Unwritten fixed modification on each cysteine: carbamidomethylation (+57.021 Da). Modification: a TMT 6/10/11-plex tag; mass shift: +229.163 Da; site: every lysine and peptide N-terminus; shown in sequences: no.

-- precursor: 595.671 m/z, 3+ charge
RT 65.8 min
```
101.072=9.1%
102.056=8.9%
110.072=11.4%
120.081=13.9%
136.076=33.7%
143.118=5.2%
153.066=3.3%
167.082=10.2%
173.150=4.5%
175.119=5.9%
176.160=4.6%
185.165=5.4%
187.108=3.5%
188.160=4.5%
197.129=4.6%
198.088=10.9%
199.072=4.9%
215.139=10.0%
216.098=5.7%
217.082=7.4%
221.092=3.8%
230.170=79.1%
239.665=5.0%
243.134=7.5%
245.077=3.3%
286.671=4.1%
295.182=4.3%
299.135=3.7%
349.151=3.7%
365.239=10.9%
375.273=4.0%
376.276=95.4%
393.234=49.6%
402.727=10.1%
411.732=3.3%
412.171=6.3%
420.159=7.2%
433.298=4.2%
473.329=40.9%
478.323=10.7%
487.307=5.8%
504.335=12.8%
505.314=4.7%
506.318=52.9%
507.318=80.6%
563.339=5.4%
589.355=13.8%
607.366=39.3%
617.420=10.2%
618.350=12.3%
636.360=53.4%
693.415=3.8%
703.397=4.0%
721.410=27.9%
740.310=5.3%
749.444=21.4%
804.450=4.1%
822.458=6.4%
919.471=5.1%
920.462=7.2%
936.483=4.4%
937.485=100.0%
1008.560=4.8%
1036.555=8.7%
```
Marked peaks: 376.276 [y1] | 507.318 [y2] | 636.360 [y3] | 749.444 [y4] | 393.234 [b1] | 506.318 [b2] | 607.366 [b3] | 721.410 [b4] | 822.458 [b5] | 937.485 [b6] | 1036.555 [b7] | 618.350 [y3-H2O] | 589.355 [b3-H2O] | 703.397 [b4-H2O] | 804.450 [b5-H2O] | 919.471 [b6-H2O] | 920.462 [b6-NH3] | 365.239 [a1] | 478.323 [a2] | 693.415 [a4] | 1008.560 [a7] | 197.129 [int(IT-H2O)] | 198.088 [int(TN-H2O)] | 199.072 [int(TD-H2O)] | 215.139 [int(IT)] | 216.098 [int(TN)] | 217.082 [int(TD)] | 243.134 [int(LE)] | 102.056 [imm E] | 136.076 [imm Y] | 230.170 [intact tag]
Candidates, best first:
#1 YITNTDVLEMK | 99%
Matched intensity: 77%
Source protein: Transmembrane emp24 domain-containing protein 5 (Tmed5, Q9CXE7)
Organism: Mus musculus
Precursor neutral mass: 1783.991 Da

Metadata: Species: Mus musculus. Recorded for this sample: material: skeletal muscle. Digestion protease: trypsin. Instrument of acquisition: Q Exactive HF.